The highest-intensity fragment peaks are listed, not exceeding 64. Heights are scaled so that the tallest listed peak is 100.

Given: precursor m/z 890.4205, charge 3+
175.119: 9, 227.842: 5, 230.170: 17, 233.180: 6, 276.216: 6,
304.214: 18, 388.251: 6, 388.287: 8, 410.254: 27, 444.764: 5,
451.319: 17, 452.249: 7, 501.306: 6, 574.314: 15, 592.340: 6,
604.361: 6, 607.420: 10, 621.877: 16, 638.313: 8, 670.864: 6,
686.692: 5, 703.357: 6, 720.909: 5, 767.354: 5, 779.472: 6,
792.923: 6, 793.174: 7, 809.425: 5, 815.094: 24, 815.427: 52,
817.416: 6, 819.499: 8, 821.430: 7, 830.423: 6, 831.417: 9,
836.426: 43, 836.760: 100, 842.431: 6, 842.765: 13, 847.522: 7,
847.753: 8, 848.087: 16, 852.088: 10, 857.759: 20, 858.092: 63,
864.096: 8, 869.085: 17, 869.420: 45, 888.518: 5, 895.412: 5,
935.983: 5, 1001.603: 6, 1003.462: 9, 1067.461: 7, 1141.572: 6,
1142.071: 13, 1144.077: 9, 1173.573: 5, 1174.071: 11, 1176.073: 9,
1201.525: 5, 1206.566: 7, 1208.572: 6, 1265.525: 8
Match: [TMTpro]-M[Oxidation]ADEQGDM[Oxidation]DLQIS[Phospho]PDRK[TMTpro]
Confidence in the match: 99%
Next best: none found
Mods: a TMTpro tag on the N-terminus, oxidation on M1, oxidation on M8, phosphorylation on S13 and a TMTpro tag on K17; Chemical formula: C94[13C]14H180N25[15N]4O42PS2; Monoisotopic mass: 2668.2371 Da; Precursor mass error: +1.0 ppm; Matched intensity: 34%; Bond coverage: 9 of 16; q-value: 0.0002; Source protein: Ankyrin-2 (ANK2, Q01484); Protein positions: 2115-2131; Organism: Homo sapiens; Neutral mass: 2668.240 Da; Order not shown by the fragments: A2-D3, G6-D7, M8-D9, L10-S13, P14-D15
Fragment annotation: 304.214 is y2^2, 410.254 is y4^2, 444.764 is y5-98^2, 451.319 is y1, 452.249 is b1, 501.306 is y6-98^2, 574.314 is b3-64, 607.420 is y2, 621.877 is y8-98^2, 638.313 is b3, 670.864 is y8^2, 703.357 is b4-64, 767.354 is b4, 819.499 is y4, 831.417 is b5-64, 857.759 is p-98^3, 869.085 is p-64^3, 869.420 is p-64^3 iso1, 888.518 is y5-98, 895.412 is b5, 1001.603 is y6-98, 1003.462 is b7-64, 1067.461 is b7, 1265.525 is b9-64

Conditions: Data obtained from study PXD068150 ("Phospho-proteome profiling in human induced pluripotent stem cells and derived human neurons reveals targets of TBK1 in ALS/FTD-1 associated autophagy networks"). Species of origin: Homo sapiens. The sample: method: TMTpro 18-plex, Orbitrap HCD MS2. The peptides result from digestion with trypsin. Fragmentation used: HCD.